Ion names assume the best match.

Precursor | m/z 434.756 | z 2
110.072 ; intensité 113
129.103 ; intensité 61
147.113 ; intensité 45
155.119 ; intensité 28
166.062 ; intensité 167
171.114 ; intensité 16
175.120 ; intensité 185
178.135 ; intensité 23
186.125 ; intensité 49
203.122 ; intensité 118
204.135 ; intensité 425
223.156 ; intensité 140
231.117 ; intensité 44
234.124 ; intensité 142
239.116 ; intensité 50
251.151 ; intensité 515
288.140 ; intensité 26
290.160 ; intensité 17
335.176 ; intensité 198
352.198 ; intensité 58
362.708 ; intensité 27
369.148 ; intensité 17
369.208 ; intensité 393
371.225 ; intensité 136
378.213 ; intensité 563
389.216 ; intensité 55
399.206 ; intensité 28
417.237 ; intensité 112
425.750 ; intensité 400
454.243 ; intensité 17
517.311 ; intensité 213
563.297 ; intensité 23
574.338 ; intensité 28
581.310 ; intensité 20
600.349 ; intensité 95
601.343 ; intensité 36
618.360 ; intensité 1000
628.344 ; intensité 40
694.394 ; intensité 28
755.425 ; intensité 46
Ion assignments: imm H at 110.072, y1 at 175.120, a2 at 223.156, internal HT at 239.116, b2 at 251.151, b3 at 352.198, y6-H2O++ at 369.208, y6++ at 378.213, y3 at 389.216, precursor-H2O++ at 425.750, y4 at 517.311, y5-H2O at 600.349, y5 at 618.360, b6 at 694.394, y6 at 755.425
What it could be:
* LHTKVDR [0.99]
Calculated monoisotopic mass: 867.4926 Da
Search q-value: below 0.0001
Protein match: UspA domain-containing protein (DVU_0742, Q72E37)
Taxon: Nitratidesulfovibrio vulgaris
Residues whose order the peaks leave open: V5-D6

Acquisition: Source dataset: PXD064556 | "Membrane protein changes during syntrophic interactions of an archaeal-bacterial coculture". Organisms in this study: Nitratidesulfovibrio vulgaris str. Hildenborough and Methanococcus maripaludis S2. Proteins were digested with trypsin. These are HCD spectra acquired on Orbitrap Exploris 480.